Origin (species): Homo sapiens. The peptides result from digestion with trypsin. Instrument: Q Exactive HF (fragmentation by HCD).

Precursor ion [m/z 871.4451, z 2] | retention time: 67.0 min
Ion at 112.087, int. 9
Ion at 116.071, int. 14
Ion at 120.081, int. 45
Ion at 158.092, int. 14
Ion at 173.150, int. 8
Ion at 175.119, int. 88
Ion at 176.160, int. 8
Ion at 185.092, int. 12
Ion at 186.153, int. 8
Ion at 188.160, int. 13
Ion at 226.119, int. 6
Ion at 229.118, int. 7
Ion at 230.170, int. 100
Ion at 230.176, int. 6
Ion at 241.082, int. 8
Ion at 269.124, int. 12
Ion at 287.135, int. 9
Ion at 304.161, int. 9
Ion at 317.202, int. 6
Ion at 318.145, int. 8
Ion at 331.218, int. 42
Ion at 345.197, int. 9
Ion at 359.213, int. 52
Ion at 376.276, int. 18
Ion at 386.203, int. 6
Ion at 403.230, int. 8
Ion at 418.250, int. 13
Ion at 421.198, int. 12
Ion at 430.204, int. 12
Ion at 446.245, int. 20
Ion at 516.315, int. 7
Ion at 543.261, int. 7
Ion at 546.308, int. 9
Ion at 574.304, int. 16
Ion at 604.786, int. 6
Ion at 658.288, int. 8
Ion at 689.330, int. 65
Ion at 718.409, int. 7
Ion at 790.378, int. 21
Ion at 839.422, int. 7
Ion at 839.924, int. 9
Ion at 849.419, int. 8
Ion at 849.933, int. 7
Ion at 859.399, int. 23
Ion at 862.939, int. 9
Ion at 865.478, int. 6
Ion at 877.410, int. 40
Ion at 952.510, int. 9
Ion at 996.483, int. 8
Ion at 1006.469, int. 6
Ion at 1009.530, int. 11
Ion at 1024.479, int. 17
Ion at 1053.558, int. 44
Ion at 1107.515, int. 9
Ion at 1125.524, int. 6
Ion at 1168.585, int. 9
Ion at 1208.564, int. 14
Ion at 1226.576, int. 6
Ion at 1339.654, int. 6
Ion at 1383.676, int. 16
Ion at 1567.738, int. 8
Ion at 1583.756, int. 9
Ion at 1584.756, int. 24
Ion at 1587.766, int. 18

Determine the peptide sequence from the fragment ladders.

The precursor at m/z 871.4451, charge 2+, has a neutral mass of 1740.876 Da.

y series (read from the C-terminus; start 19.018, water plus a proton):
y1 175.119: +156.101 = R
y2 304.161: +129.042 = E
y3 403.230: +99.069 = V
y4 516.315: +113.085 = L/I
y6 718.409: +202.094 = a mass that would fit A + M, or T + T
y7 865.478: +147.069 = F
y8 952.510: +87.032 = S
y9 1053.558: +101.048 = T
y10 1168.585: +115.027 = D
y12 1383.676: +215.091 = a mass that would fit N + T, or Q + S
Last y -> MH+ (whole peptide): 358.21 = E with the terminal +229.16

The b ions, taken from the N-terminus, build up from a proton (1.007):
b1 359.213: +358.206 = E with the terminal +229.16
b2 446.245: +87.032 = S
b3 574.304: +128.059 = Q
b4 689.330: +115.026 = D
b5 790.378: +101.048 = T
b6 877.410: +87.032 = S
b7 1024.479: +147.069 = F
b8 1125.524: +101.045 = T
b9 1226.576: +101.052 = T
b10 1339.654: +113.078 = L/I
Spacing between the final b ion and MH+ minus water: 384.22 = a gap (residues unknown)

Answer: the peptide is [+229.1629]-ESQDTSFTTLVER, with calculated mass 1740.873 Da. The mass differences alone cannot distinguish L from I.

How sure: confident
Explained peaks: 112.087 is immonium R-NH3 | 120.081 is immonium F | 158.092 is y1-NH3+ | 175.119 is y1+ | 229.118 is VE internal | 230.170 is whole tag | 287.135 is y2-NH3+ | 304.161 is y2+ | 331.218 is a1+ | 359.213 is b1+ | 386.203 is y3-NH3+ | 403.230 is y3+ | 418.250 is a2+ | 446.245 is b2+ | 516.315 is y4+ | 546.308 is a3+ | 574.304 is b3+ | 689.330 is b4+ | 718.409 is y6+ | 790.378 is b5+ | 849.419 is a6+ | 859.399 is b6-H2O+ | 865.478 is y7+ | 877.410 is b6+ | 952.510 is y8+ | 996.483 is a7+ | 1006.469 is b7-H2O+ | 1024.479 is b7+ | 1053.558 is y9+ | 1107.515 is b8-H2O+ | 1125.524 is b8+ | 1168.585 is y10+ | 1208.564 is b9-H2O+ | 1226.576 is b9+ | 1339.654 is b10+ | 1383.676 is y12+